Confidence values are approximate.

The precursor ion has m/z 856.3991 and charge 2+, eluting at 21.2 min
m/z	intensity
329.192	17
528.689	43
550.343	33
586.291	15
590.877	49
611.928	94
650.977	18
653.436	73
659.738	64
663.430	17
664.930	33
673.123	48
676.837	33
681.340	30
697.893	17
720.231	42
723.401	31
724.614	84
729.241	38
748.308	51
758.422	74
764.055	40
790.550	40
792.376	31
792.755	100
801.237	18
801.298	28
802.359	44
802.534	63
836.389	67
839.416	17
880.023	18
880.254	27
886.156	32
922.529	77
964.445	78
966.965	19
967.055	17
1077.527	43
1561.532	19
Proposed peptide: ITGSEM(+15.99)IQSYAGEGPR
Reliability: 90%
Modified residues: oxidation on M6; Chemical formula: C71H114N20O27S; Calculated monoisotopic mass: 1710.7883 Da; Intensity explained: 13%; From protein: 26S proteasome ATPase subunit S4 (SS50377_12551, V6LRU3); Location: 241-256; Taxon: Spironucleus salmonicida; Observed mass: 1710.784 Da; Residues the ladder does not order: I1-M6, S9-Y10, A11-E13, G14-R16
Peak assignments:
| m/z | ion |
|---|---|
| 329.192 | y3 |
| 586.291 | y6 |
| 836.389 | y8 |
| 964.445 | y9 |
| 1077.527 | y10 |

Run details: Origin (species): Spironucleus salmonicida. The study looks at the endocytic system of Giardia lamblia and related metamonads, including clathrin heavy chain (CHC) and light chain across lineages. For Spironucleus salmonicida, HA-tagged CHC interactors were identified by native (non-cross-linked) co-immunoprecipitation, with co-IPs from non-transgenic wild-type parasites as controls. Native anti-HA co-immunoprecipitation from wild-type and HA-CHC transgenic S. salmonicida trophozoites without cross-linking; SDS-PAGE, Instant blue staining, in-gel trypsin digestion; label-free LC-MS/MS on Orbitrap Fusion Lumos; Scaffold spectral-count filtering. The sample: extract: native anti-HA co-immunoprecipitation eluate. Digestion was done with trypsin. Mass spectrometer used: Orbitrap Fusion Lumos.